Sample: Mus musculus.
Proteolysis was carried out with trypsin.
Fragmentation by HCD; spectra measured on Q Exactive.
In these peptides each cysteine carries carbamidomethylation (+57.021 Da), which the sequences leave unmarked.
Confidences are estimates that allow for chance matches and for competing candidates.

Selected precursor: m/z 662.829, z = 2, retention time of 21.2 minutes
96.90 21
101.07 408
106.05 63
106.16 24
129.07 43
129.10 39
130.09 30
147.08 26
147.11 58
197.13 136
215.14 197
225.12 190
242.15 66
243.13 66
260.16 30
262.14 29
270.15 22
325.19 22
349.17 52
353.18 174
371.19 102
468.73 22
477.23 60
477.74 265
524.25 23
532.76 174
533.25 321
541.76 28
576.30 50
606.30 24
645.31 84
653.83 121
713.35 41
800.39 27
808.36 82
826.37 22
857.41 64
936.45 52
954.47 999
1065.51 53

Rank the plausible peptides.
  ELQPGSHVQSDK | confident, 99%

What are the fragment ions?
  101.07 immonium Q
  129.10 y1-18
  130.09 y1-17
  147.11 y1
  215.14 a2
  225.12 b2-18
  242.15 internal LQ
  243.13 b2
  262.14 y2
  349.17 y3
  353.18 b3-18
  371.19 b3
  468.73 y9-18^2
  477.23 y4
  477.74 y9^2
  532.76 y10-18^2
  533.25 y10-17^2
  541.76 y10^2
  576.30 y5
  606.30 internal PGSHVQ
  653.83 parent-18^2
  713.35 y6
  800.39 y7
  857.41 y8
  936.45 y9-18
  954.47 y9
  1065.51 y10-17

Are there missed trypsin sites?
It has none.

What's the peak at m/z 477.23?
m/z: 477.23 | Ion: y4 | Description: the last 4 residues (QSDK), charge 1+

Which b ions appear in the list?
b2 and b3.